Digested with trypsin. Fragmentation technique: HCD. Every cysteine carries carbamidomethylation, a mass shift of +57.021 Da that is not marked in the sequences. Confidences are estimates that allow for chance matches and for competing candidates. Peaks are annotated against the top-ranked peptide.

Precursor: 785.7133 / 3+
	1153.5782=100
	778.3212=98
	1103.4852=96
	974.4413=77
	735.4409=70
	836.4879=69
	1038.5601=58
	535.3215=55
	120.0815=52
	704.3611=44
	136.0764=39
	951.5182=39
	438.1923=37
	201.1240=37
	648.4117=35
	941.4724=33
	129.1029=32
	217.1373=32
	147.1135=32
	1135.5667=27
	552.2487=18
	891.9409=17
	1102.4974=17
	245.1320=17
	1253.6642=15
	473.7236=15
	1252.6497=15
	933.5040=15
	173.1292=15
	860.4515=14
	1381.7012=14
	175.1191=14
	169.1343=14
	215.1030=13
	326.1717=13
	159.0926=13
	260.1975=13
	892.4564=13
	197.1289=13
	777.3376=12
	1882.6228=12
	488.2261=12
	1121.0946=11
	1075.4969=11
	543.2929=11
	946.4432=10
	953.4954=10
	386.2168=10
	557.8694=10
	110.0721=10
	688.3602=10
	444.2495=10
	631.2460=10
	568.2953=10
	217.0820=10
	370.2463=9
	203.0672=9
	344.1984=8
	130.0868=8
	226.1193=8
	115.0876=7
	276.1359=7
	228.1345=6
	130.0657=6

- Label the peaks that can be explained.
  147.1135  y1 +K
260.1975  y2 +L
535.3215  y4 +FQ
648.4117  y5 +I
735.4409  y6 +S
836.4879  y7 +T
951.5182  y8 +D
1038.5601  y9 +S
1153.5782  y10 +D
1252.6497  y11 +V
1381.7012  y12 +E
631.2460  b6
778.3212  b7 +F
438.1923  b8^2+ +P
974.4413  b9 +V
1103.4852  b10 +E
552.2487  b10^2+
129.1029  y1-H2O
130.0868  y1-NH3
370.2463  y3-H2O
933.5040  y8-H2O
1135.5667  y10-H2O
568.2953  y10-H2O^2+
946.4432  a9
1075.4969  a10
169.1343  int PV-CO
173.1292  int SI-CO
197.1289  int PV
201.1240  int SI
203.0672  int N(deam)S
215.1030  int VD
217.0820  int DT
245.1320  int FP
276.1359  int FQ
326.1717  int PVE
344.1984  int FPV
110.0721  Imm-H
120.0815  Imm-F

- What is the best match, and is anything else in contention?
  FN(deam)SSHGFPVEVDSDTSIFQLK
Match confidence: 99%

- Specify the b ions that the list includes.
  b6, b7, b8, b9 and b10.